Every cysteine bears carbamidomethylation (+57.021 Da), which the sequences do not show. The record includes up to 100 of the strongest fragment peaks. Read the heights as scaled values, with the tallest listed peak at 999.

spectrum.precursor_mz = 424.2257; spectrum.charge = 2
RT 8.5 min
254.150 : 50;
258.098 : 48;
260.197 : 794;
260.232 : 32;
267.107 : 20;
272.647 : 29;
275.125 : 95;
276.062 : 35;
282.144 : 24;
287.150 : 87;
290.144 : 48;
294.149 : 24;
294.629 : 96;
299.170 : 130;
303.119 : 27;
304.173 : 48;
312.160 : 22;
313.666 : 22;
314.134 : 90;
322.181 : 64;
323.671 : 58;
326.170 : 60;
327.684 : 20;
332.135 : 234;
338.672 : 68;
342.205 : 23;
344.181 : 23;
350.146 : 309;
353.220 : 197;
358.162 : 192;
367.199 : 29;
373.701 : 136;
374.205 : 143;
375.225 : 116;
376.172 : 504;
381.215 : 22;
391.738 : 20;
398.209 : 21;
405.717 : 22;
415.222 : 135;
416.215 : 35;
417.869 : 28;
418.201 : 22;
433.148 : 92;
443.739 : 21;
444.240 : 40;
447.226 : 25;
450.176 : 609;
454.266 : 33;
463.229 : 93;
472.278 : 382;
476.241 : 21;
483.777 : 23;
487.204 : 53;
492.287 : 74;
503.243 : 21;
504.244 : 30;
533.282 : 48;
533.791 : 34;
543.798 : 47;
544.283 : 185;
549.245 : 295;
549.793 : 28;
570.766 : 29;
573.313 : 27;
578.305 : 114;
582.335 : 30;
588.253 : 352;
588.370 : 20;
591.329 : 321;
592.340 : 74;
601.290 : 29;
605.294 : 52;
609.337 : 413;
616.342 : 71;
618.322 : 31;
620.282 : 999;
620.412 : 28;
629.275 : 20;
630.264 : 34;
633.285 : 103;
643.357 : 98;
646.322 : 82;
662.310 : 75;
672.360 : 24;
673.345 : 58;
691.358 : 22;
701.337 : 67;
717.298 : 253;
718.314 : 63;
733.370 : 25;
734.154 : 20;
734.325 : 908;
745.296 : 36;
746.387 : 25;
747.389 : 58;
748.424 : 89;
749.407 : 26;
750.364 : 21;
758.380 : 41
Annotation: y2 +LK (260.197); y3 +D (375.225); y4 +P (472.278); y5 +H (609.337); y6 +H (746.387); y6^2 (373.701); b3 +THH (376.172); b5 +PD (588.253); b5^2 (294.629); b6 +L (701.337); y4-H2O (454.266); y5-H2O (591.329); b3-H2O (358.162); a6 (673.345); parent-H2O^2 (415.222); internal-PDL (326.170); internal-HPD (350.146); internal-HPDL (463.229); internal-HHPD (487.204)
Likeliest peptide: THHPDLK
Chance of being right: 99%
Close rivals: none close
Modifications: none
Theoretical neutral mass: 846.4348 Da
Error: +2.4 ppm
Explained intensity: 37%
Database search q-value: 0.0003
Observed mass: 846.437 Da
Looks chimeric with: INAVCDR (2+, m/z 424.21): y2 (290.144); b3 (299.170); y3 (450.176); y4 (549.245); y5 (620.282); y6 (734.325)

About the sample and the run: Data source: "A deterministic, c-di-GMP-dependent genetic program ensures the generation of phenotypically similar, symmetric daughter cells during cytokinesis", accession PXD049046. Species: Myxococcus xanthus. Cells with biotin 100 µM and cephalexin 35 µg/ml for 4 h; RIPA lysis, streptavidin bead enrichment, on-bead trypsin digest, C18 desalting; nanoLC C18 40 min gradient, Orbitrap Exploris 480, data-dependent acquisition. The sample: material: cells; treatment: biotin 100 µM and cephalexin 35 µg/ml; time: 4 h; medium: 1% CTT liquid medium; extract: streptavidin enrichment of biotinylated proteins, on-bead tryptic digest. enzyme=trypsin. Tandem mass spectra were obtained on Orbitrap Exploris 480 by means of HCD fragmentation.